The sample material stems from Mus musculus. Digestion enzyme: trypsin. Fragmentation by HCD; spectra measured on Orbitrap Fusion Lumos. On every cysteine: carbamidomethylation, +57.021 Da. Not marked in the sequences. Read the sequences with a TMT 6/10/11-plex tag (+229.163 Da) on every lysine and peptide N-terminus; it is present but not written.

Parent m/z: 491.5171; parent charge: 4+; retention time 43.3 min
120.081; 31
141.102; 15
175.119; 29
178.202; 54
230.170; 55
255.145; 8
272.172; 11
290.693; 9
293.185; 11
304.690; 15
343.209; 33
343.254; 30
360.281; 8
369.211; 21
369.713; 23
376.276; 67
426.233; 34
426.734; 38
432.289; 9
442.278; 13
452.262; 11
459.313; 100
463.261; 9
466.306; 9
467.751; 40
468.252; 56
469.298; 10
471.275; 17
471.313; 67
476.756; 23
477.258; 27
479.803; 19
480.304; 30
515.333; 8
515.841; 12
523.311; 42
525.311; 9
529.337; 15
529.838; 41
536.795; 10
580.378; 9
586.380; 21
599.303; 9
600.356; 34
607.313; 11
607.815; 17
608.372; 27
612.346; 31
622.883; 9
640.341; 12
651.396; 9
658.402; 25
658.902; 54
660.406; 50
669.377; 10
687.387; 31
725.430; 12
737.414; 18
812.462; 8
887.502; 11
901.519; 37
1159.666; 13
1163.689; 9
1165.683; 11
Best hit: LQHENTFNNIM[+15.9949]K
Reliability: secure
Chemical formula: C80[13C]8H141N21[15N]2O25S; Calculated monoisotopic mass: 1962.0399 Da; Mass error: -0.3 ppm; Share of listed intensity explained: 40%; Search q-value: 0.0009; Source protein: Acetyl-coenzyme A thioesterase (Acot12, Q9DBK0)
Identified fragments:
* 120.081 = F immonium
* 230.170 = tag ion
* 304.690 = b3 2+
* 343.254 = b1
* 369.211 = b4 2+
* 376.276 = y1
* 426.233 = b5 2+
* 459.313 = y2-CH4SO
* 467.751 = b6-H2O 2+
* 471.313 = b2
* 476.756 = b6 2+
* 477.258 = b6 2+ M+1
* 523.311 = y2
* 580.378 = a3
* 607.313 = b8 2+
* 608.372 = b3
* 737.414 = b4